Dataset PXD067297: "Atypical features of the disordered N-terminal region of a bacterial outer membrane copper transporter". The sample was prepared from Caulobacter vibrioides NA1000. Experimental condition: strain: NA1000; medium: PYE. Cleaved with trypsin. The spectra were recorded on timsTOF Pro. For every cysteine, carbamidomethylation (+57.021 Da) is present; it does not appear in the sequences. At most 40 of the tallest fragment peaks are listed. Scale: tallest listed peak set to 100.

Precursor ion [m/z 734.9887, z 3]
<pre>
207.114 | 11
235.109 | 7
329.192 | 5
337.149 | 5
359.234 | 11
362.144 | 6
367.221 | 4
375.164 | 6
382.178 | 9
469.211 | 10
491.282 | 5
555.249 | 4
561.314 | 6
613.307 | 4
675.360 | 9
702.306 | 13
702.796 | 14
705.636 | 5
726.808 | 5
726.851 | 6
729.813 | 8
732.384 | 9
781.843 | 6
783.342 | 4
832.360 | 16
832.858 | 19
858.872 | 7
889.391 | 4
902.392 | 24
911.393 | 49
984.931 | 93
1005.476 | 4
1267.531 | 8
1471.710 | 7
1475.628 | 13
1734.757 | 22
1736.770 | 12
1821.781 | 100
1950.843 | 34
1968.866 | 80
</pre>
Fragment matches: none made
Suggested sequence: no confident match
Measured neutral mass: 2201.944 Da